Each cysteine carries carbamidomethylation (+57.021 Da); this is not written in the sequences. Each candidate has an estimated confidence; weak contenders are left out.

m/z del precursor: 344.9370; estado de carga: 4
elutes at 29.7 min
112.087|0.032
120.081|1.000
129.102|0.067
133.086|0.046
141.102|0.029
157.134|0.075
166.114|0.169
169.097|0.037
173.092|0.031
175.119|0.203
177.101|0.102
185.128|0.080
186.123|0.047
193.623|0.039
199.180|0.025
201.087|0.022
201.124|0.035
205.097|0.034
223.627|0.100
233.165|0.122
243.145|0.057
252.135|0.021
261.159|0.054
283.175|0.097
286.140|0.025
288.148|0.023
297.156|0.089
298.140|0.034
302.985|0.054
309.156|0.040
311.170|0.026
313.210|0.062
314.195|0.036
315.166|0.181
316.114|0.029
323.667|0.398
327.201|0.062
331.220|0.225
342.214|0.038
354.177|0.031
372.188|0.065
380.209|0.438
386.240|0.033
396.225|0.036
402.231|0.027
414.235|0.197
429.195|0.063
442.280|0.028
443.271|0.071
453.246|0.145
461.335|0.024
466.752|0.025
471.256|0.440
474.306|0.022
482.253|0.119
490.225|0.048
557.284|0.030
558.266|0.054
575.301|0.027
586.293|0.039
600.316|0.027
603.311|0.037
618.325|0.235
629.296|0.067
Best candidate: KGEVGFLAEDRR
Confidence in the match: high, 99%
PTMs: none
Molecular formula: C59H97N19O19
Monoisotopic mass: 1375.7208 Da
Explained intensity: 83%
Bond coverage: 10 of 11
Protein: DNA-binding protein SMUBP-2 (IGHMBP2, P38935)
Location: 585-596
Stretches of unproven order: K1-G2
Identified fragments: [(175.119, "y1"), (331.220, "y2"), (166.114, "y2^2"), (223.627, "y3^2"), (288.148, "y4^2"), (323.667, "y5^2"), (380.209, "y6^2"), (482.253, "y8^2"), (186.123, "b2"), (315.166, "b3"), (414.235, "b4"), (471.256, "b5"), (618.325, "b6"), (313.210, "y2-H2O"), (314.195, "y2-NH3"), (557.284, "y4-H2O"), (558.266, "y4-NH3"), (629.296, "y5-NH3"), (169.097, "b2-NH3"), (297.156, "b3-H2O"), (298.140, "b3-NH3"), (396.225, "b4-H2O"), (453.246, "b5-H2O"), (600.316, "b6-H2O"), (386.240, "a4"), (157.134, "internal LA-CO"), (173.092, "internal AE-CO"), (177.101, "internal GF-CO"), (185.128, "internal LA"), (201.087, "internal AE"), (205.097, "internal GF"), (233.165, "internal FL-CO"), (261.159, "internal FL"), (286.140, "internal GEV"), (316.114, "internal AED"), (429.195, "internal LAED"), (112.087, "Imm-R-NH3"), (120.081, "Imm-F")]

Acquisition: Sample species: Homo sapiens. Digestion was done with trypsin. Fragmentation type: HCD.